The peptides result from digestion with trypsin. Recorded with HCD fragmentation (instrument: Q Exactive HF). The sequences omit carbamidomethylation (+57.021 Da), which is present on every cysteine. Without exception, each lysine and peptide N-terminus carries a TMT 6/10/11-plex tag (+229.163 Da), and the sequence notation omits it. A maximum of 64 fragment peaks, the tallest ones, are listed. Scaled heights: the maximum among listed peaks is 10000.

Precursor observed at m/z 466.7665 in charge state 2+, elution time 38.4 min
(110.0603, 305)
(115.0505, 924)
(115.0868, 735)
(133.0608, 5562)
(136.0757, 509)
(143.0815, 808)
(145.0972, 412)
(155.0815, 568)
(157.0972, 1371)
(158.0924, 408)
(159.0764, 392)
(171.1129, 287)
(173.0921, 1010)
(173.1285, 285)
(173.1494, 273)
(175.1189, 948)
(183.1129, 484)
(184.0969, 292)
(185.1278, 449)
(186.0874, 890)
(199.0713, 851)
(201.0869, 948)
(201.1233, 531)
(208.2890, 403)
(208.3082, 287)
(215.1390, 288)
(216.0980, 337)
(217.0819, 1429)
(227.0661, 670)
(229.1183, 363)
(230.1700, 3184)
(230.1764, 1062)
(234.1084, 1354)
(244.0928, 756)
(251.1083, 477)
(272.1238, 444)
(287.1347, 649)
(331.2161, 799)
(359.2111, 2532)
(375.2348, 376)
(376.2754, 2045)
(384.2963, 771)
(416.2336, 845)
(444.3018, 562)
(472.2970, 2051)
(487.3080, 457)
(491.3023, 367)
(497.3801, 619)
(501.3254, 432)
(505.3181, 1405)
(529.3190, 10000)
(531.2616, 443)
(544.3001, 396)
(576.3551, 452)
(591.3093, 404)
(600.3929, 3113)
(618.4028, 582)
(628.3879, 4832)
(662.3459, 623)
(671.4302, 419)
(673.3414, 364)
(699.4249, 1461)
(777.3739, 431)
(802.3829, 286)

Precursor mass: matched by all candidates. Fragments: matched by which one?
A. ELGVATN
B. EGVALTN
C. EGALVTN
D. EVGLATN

A fits best. b and y ions with a match: 7 for A, 5 for B, 5 for C and 5 for D.

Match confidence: 0.99
Labelled peaks: 115.05 y1-H2O; 133.06 y1; 145.10 internal-AT-CO; 155.08 internal-AT-H2O; 157.10 internal-GV; 171.11 internal-LG; 173.09 internal-AT; 216.10 y2-H2O; 217.08 y2-NH3; 230.17 intact tag; 234.11 y2; 287.13 y3-H2O; 331.22 a1; 359.21 b1; 444.30 a2; 472.30 b2; 501.33 a3; 529.32 b3; 600.39 a4; 628.39 b4; 671.43 a5; 699.42 b5